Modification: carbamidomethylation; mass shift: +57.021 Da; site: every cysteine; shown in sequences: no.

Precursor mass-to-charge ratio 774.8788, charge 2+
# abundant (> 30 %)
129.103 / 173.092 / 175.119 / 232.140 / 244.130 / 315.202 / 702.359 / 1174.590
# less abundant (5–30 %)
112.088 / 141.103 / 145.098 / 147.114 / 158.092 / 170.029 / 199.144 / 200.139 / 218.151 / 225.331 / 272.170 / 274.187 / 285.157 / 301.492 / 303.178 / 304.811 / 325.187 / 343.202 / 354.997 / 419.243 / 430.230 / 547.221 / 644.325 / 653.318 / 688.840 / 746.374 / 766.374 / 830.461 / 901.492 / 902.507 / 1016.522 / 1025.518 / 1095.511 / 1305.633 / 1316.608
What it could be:
- TAAMGTDAKPGEFPR	0.99
Formula: C66H105N19O22S | Intensity explained: 55% | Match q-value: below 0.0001 | Residues the ladder does not order: T1-A2, G5-T6, P10-E12
Peak labels:
112.09 → immonium R-NH3
145.10 → a2
158.09 → y1-NH3
173.09 → b2
175.12 → y1
200.14 → internal-AK
244.13 → b3
272.17 → y2
419.24 → y3
653.32 → y12^2+
688.84 → y13^2+
702.36 → y6
766.37 → p-NH3^2+
830.46 → y7
901.49 → y8
1016.52 → y9
1174.59 → y11
1305.63 → y12

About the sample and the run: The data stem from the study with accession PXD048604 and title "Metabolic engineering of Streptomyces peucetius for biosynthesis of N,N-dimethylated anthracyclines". Taxon: Streptomyces peucetius subsp. caesius. Enzyme: trypsin. Note that the data were acquired on Q Exactive HF with HCD fragmentation.